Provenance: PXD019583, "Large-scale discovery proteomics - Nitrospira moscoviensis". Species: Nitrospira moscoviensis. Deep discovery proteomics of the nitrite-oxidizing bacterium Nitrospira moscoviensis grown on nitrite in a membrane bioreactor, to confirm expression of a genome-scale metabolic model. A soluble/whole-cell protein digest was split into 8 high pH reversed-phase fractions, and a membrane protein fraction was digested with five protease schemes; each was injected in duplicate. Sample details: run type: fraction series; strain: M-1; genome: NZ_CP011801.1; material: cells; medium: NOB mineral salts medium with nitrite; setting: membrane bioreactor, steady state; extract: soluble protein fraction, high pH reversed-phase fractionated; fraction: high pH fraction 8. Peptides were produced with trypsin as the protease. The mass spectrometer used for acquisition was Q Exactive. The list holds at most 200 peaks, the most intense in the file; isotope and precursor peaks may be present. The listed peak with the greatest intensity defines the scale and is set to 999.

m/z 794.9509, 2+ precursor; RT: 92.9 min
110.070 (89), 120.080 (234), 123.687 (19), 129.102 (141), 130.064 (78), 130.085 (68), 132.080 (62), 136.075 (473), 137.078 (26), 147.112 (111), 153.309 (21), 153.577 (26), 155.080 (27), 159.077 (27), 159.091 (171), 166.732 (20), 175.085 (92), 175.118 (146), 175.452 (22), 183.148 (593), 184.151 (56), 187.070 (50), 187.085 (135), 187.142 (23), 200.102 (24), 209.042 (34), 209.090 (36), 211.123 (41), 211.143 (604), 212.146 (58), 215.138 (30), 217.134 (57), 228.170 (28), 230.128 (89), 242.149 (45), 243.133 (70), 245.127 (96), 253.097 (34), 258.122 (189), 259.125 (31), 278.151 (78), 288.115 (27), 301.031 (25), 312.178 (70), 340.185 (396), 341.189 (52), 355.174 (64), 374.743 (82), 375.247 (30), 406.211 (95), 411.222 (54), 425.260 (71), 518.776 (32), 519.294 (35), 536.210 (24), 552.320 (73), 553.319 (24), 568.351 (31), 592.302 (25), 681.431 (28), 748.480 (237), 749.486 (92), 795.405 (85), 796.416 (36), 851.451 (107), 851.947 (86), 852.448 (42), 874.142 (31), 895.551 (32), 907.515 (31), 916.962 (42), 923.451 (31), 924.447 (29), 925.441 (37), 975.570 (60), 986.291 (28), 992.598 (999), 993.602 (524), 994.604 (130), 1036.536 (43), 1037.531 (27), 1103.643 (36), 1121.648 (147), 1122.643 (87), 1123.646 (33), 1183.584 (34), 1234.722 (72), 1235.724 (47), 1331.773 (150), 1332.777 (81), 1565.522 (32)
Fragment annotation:
y1 +R: 175.118
y2 +H: 312.178
y3 +L: 425.260
y6 +PLI: 748.480
y6^2: 374.743
y7 +F: 895.551
y8 +P: 992.598
y9 +E: 1121.648
y10 +L: 1234.722
y11 +P: 1331.773
b2 +AW: 258.122
b3 +P: 355.174
y8-17: 975.570
y9-18^2: 552.320
a2: 230.128
internal PL-28: 183.148
internal PL: 211.143
internal LE-28: 215.138
internal PF-28: 217.134
internal LE: 243.133
internal PF: 245.127
internal PLE: 340.185
internal PFPLI: 568.351
internal PFPLIL: 681.431
imm(H): 110.070
imm(F): 120.080
imm(W): 159.091
internal PL-28+i: 184.151
internal PL+i: 212.146
b2+i: 259.125
internal PLE+i: 341.189
y6^2+i: 375.247
y6+i: 749.486
y8+i: 993.602
y8+2i: 994.604
y9+i: 1122.643
y9+2i: 1123.646
y10+i: 1235.724
y11+i: 1332.777
Likeliest peptide: AWPLEPFPLILHR
How sure: 0.99
Mods: none
Chemical formula: C79H117N19O16
Calculated mass: 1587.8926 Da
Precursor mass error: -3.3 ppm
Matched intensity: 68%
Cleavages seen: 9 of 12
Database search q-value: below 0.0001
Protein match: Alcohol dehydrogenase, NADP-dependent (adhC, A0A0K2GIJ3)
Location: 273-285
Protein's organism: Nitrospira moscoviensis
Order not shown by the fragments: A1-W2, P8-I10